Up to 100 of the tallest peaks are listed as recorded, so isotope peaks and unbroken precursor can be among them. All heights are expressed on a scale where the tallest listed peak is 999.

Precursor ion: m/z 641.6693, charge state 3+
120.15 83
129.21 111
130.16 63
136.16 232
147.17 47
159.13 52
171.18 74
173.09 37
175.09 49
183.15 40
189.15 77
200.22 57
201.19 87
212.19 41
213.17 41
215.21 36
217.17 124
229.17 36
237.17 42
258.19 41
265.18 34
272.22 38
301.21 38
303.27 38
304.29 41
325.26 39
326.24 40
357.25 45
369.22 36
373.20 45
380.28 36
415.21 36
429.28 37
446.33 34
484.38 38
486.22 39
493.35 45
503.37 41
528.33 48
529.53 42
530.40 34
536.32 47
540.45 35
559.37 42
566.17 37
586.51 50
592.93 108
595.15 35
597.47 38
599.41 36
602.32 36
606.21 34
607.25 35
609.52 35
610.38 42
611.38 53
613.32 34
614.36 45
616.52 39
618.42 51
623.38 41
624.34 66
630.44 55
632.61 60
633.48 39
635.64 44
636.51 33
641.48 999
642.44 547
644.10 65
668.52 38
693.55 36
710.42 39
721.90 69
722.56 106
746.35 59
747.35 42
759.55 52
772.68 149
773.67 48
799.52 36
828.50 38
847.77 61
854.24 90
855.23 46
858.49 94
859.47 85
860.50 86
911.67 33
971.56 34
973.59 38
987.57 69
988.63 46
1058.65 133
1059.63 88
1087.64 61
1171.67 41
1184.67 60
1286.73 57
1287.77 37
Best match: TDYTGVDIAEVEKLLEK
Match confidence: 0.99
PTMs: none | Elemental formula: C85H139N19O31 | Precursor mass error: -1.2 ppm | Explained intensity: 27% | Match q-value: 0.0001
Peak assignments:
  147.17 y1 +K
  630.44 y5
  759.55 y6 +E
  858.49 y7 +V
  987.57 y8 +E
  1058.65 y9 +A
  1171.67 y10 +I
  586.51 y10++
  1286.73 y11 +D
  644.10 y11++
  693.55 y12++ +V
  721.90 y13++ +G
  772.68 y14++ +T
  854.24 y15++ +Y
  911.67 y16++ +D
  217.17 b2 +TD
  129.21 y1-H2O
  258.19 y2-H2O
  484.38 y4-H2O
  189.15 a2
  136.16 immonium Y
  988.63 y8 13C
  1059.63 y9 13C
  1287.77 y11 13C

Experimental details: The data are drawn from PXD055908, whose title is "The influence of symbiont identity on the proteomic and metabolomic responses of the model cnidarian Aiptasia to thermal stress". The sample was obtained from Exaiptasia diaphana. Conditions of this sample: material: host tissue fraction (symbionts removed). The proteins underwent trypsin digestion. Instrument: Orbitrap Fusion Lumos; fragmentation: HCD. Fragment m/z values are accurate only to about 0.5.